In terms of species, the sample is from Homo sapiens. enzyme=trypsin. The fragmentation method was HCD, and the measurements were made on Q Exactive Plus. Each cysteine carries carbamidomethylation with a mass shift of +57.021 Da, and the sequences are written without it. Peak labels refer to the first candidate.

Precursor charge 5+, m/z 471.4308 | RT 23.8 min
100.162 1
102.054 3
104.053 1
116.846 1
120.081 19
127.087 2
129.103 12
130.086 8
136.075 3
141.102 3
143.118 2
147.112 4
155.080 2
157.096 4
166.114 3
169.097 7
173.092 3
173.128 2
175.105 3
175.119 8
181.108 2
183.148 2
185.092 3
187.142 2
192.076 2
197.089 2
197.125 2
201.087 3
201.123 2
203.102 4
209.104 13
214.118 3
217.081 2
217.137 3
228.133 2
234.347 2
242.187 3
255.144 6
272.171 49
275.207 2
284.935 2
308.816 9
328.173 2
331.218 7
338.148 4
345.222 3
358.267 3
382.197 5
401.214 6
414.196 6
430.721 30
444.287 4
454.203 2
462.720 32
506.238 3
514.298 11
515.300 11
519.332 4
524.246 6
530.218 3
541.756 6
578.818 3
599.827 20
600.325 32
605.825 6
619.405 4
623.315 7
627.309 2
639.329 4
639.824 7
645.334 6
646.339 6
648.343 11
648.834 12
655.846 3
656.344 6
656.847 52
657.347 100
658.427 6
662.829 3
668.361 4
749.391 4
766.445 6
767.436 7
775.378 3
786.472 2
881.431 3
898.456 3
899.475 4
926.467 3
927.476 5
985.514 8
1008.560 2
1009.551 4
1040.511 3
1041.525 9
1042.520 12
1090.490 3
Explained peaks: 102.054 imm(E), 104.053 imm(M), 120.081 imm(F), 136.075 imm(Y), 166.114 y2^2, 175.119 y1, 181.108 a2, 209.104 b2, 308.816 y7^3, 331.218 y2, 338.148 b3, 382.197 y6-64^2, 414.196 y6^2, 430.721 y7-64^2, 454.203 y7-17^2, 462.720 y7^2, 506.238 b5-18, 524.246 b5, 541.756 b10^2, 623.315 b6, 627.309 y10-18^2
Candidate: AHESVVKSEDFSLPAYM(ox)DRR
Match probability: 0.90
Modifications: oxidation on M17
Molecular formula: C101H157N29O34S
Backbone bonds with an ion: 9 of 19
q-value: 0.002
Protein's organism: Homo sapiens
Stretches of unproven order: A1-H2, S4-V5, K7-D10, F11-L13, A15-D18